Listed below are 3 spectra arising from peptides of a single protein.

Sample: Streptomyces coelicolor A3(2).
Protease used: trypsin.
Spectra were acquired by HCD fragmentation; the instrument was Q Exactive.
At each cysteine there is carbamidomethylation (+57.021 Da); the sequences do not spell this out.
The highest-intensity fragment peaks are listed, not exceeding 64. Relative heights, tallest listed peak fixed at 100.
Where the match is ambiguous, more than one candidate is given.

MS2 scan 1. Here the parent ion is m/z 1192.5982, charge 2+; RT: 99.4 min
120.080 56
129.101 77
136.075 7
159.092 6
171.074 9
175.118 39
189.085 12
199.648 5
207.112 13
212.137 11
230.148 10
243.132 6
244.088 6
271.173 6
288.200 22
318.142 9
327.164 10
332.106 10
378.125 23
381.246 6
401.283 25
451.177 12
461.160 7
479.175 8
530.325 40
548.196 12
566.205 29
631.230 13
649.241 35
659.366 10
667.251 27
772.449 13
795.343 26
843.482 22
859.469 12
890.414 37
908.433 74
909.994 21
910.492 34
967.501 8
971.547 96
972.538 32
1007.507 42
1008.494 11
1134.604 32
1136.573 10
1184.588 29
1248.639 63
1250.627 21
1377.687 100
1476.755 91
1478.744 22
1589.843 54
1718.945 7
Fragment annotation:
120.080 Imm-F
136.075 Imm-Y
171.074 b2-H2O
175.118 y1
189.085 b2
212.137 internal-TK-H2O
230.148 internal-TK
243.132 internal-LE
244.088 internal-EN
271.173 y2-NH3
288.200 y2
318.142 b3-H2O
332.106 internal-DDT
378.125 internal-FDD
401.283 y3
451.177 b4
479.175 internal-FDDT
530.325 y4
548.196 b5-H2O
566.205 b5
649.241 b6-H2O
659.366 y5
667.251 b6
772.449 y6
795.343 b7
843.482 y7
859.469 y15++
890.414 b8-H2O
908.433 b8
909.994 y16++
910.492 y16++ isotope
967.501 y17++
971.547 y9
1134.604 y10
1248.639 y11
1377.687 y12
1476.755 y13
1589.843 y14
Rank 1: TSFDDTKLVENYGAALEEILR [99%]

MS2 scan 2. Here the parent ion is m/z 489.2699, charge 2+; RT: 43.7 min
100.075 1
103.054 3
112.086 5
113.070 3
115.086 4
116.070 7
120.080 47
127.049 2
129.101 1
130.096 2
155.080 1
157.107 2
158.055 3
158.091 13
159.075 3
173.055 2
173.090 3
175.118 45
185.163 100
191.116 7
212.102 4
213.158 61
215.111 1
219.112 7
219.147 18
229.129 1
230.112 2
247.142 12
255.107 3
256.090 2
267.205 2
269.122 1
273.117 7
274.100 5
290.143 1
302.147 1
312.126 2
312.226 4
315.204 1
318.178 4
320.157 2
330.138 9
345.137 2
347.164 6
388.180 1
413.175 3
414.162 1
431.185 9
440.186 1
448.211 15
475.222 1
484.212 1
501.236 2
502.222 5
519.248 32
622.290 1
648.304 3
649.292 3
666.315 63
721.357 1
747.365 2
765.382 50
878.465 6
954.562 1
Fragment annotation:
112.086 Imm-R-NH3
120.080 Imm-F
155.080 internal-AT-H2O
157.107 y1-H2O
158.091 y1-NH3
159.075 internal-TG
173.055 internal-GD
173.090 internal-AT
175.118 y1
185.163 a2
191.116 internal-FA-CO
212.102 internal-ATG-H2O
213.158 b2
219.112 internal-FA
219.147 internal-VF-CO
230.112 internal-ATG
247.142 internal-VF
256.090 internal-TGD-H2O
273.117 y2-NH3
274.100 internal-TGD
290.143 y2
302.147 internal-FAT-H2O
312.226 b3
318.178 internal-VFA
320.157 internal-FAT
330.138 y3-NH3
345.137 internal-ATGD
347.164 y3
431.185 y4-NH3
448.211 y4
501.236 y5-H2O
502.222 y5-NH3
519.248 y5
648.304 y6-H2O
649.292 y6-NH3
666.315 y6
747.365 y7-H2O
765.382 y7
878.465 y8
Rank 1: VLVFATGDR [99%]

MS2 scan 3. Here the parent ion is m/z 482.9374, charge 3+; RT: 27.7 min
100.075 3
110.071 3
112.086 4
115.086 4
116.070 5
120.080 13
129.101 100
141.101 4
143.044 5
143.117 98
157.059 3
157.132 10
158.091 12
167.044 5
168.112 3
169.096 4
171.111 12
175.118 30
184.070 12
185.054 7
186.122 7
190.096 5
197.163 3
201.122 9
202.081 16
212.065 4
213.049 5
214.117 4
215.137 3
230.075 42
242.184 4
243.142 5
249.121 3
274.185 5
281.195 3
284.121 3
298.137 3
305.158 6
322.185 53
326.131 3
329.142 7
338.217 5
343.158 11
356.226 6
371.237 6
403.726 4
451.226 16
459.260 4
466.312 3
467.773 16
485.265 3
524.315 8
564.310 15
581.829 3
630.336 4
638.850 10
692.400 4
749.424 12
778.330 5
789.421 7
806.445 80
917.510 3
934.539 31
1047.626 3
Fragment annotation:
112.086 Imm-R-NH3
120.080 Imm-F
143.117 a2
158.091 y1-NH3
171.111 b2
175.118 y1
186.122 internal-KG
202.081 internal-ND-CO
214.117 internal-VN
230.075 internal-ND
242.184 internal-IK
243.142 internal-KGG
305.158 y2-NH3
322.185 y2
329.142 internal-VND
343.158 internal-NDI
356.226 internal-IKGG
371.237 internal-KGGK
403.726 y7++
451.226 y3
459.260 y8-NH3++
467.773 y8++
524.315 y9++
564.310 y4
581.829 y10++
630.336 y11-NH3++
638.850 y11++
692.400 y5
749.424 y6
789.421 y7-NH3
806.445 y7
917.510 y8-NH3
934.539 y8
1047.626 y9
Rank 1: AVNDIKGGKIEFR [99%]

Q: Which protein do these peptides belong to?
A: Large ribosomal subunit protein uL1 (rplA, P48950).

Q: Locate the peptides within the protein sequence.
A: VLVFATGDR (75-83), AVNDIKGGKIEFR (152-164), TSFDDTKLVENYGAALEEILR (178-198).

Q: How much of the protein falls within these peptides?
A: 18% of the protein: 43 of 241 residues.